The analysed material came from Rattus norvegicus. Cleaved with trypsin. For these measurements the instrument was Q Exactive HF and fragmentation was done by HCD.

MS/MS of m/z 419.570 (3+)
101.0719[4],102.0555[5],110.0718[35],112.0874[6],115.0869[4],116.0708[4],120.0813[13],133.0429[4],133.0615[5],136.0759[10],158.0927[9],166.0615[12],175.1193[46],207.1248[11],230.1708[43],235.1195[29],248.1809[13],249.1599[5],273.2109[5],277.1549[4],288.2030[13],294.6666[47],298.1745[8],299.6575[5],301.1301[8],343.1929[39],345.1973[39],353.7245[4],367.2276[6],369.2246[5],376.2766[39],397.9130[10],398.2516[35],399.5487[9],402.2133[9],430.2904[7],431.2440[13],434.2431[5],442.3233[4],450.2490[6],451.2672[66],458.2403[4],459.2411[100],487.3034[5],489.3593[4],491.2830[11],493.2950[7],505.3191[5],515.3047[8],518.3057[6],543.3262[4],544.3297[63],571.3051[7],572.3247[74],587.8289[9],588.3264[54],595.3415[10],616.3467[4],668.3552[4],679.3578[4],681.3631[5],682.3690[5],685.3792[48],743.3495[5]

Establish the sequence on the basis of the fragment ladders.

The precursor's neutral mass is 1255.688 Da, given m/z 419.570 and charge 3+.

y-ion series, C-terminus onward, starting at 19.018 (water plus a proton):
y1 175.1193: +156.1015 = R
y2 288.2030: +113.0837 = L/I
y3 451.2672: +163.0642 = Y
y4 588.3264: +137.0592 = H
y5 685.3792: +97.0528 = P
Last y ion to MH+: 571.32 = residues left unassigned

For the b series, read from the N-terminus and start from a proton (1.007):
b1 345.1973: +344.1900 = perhaps D, after taking off the terminal +229.16
b? 459.2411: +114.0438 = perhaps N, or G + G
b? 572.3247: +113.0836 = L/I

Putting the steps together: [344.1900][114.0438]LPHYLR. This is not a full sequence. Read L as L or I.

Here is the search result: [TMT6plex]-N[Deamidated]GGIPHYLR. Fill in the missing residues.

Gap 344.1900 -> [TMT6plex]-N[Deamidated] (344.190)
Gap 114.0438 -> GG (114.043)
Its calculated mass is 1255.688 Da, and the precursor gives 1255.688.

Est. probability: 0.99
Fragment matches:
459.2411	b3
572.3247	b4
451.2672	y3
544.3297	a4
588.3264	y4
685.3792	y5
294.6666	y4^2+
175.1193	y1
230.1708	intact tag
343.1929	y5^2+
345.1973	b1
110.0718	immonium H
235.1195	internal PH
431.2440	a3
288.2030	y2
207.1248	internal PH-28
136.0759	immonium Y
158.0927	y1-17
301.1301	internal HY
571.3051	y4-17
112.0874	immonium R-17
434.2431	y3-17
249.1599	internal YL-28
668.3552	y5-17
277.1549	internal YL